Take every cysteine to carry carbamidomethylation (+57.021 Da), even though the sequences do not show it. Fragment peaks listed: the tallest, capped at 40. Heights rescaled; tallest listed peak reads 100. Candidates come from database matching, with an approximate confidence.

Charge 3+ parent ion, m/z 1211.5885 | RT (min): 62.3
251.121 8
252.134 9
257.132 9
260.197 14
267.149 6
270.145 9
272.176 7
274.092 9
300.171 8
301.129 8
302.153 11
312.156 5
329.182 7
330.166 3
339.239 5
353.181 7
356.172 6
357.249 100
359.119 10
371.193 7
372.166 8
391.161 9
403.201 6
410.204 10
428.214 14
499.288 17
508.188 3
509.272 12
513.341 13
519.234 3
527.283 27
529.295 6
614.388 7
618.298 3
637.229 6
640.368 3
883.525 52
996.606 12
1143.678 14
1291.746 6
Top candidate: GLMTNTDNEVFAHYIFMDNEFFLPTATGVPLK [fairly confident]
Modifications: none; Elemental formula: C167H246N38O49S2; Monoisotopic mass: 3631.7367 Da; Bond coverage: 10 of 31; Neutral mass: 3631.744 Da; Stretches of unproven order: G1-M3, N5-T6, D7-F21, P24-A26, G28-V29, L31-K32
Fragment ions: y_3+ (357.249); y_9+ (883.525); int(PTATGV) (527.283); y_2+ (260.197); int(PTATG) (428.214); y_11+ (1143.678); y_5+ (513.341); y_10+ (996.606); b_3+ (302.153); int(DNE) (359.119); int(PTA-H2O) (252.134); int(PTA) (270.145); int(NEF) (391.161); int(HY) (301.129); int(AHY) (372.166); y_6+ (614.388); int(PTAT) (371.193); int(ATGV) (329.182); b_4+ (403.201); int(FAH) (356.172); y_3-H2O+ (339.239); int(FAHY) (519.234); b_6+ (618.298); int(FMDN) (508.188)

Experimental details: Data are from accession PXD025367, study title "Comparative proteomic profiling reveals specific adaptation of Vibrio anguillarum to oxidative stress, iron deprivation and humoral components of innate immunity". Experimental condition: organism: Vibrio anguillarum. The peptides come from proteins digested with trypsin. Fragmentation: HCD; instrument: Q Exactive.